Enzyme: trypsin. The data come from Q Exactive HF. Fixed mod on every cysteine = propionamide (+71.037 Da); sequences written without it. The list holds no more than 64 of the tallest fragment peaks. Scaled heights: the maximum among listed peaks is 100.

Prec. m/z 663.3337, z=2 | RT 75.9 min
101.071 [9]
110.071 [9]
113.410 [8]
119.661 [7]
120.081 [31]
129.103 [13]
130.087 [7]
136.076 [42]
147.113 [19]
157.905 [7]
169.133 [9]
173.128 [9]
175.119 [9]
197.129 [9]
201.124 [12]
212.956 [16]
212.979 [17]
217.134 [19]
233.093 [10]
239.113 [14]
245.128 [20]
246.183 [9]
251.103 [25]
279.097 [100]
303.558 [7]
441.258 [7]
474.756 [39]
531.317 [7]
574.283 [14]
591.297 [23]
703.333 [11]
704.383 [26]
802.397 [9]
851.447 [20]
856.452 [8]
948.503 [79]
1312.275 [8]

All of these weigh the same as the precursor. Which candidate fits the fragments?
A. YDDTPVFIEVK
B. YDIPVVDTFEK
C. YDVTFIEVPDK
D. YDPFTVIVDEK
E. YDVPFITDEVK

YDVPFITDEVK, choice E. Matched fragment ions of the b and y series: 3 for A, 3 for B, 4 for C, 2 for D and 8 for E.

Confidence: 0.99
Matched peaks: b2 at 279.097; y8 at 948.503; Y immonium at 136.076; y8^2 at 474.756; F immonium at 120.081; y6 at 704.383; a2 at 251.103; y5 at 591.297; internal-PF at 245.128; y7 at 851.447; y1 at 147.113; internal-PF-CO at 217.134; internal-PFITD at 574.283; y1-H2O at 129.103; internal-PFITDE at 703.333; y2 at 246.183; internal-VP at 197.129; internal-VP-CO at 169.133; y1-NH3 at 130.087